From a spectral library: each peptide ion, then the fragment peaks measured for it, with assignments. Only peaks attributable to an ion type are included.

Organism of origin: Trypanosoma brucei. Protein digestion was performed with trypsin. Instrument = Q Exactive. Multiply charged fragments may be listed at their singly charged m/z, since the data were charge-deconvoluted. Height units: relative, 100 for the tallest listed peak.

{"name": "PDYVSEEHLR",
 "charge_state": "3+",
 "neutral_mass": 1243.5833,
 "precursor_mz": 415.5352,
 "MZ": [102.056, 110.072, 136.076, 175.119, 185.092, 187.108, 213.087, 213.135, 251.103, 279.098, 288.203, 376.150, 425.263, 536.295, 554.306, 665.336, 683.347, 752.369, 753.360, 770.380, 869.448, 1244.587],
 "int": [13, 19, 58, 31, 16, 6, 19, 7, 54, 27, 17, 9, 20, 9, 19, 6, 13, 8, 6, 100, 40, 7],
 "ann": ["imm(E)", "imm(H)", "imm(Y)", "y1", "a2", "VS internal", "b2", "y3++", "DY-CO internal", "DY internal", "y2", "b3", "y3", "y4-H2O", "y4", "y5-H2O", "y5", "y6-H2O", "y6-NH3", "y6", "y7", "precursor"]}
ID confidence: secure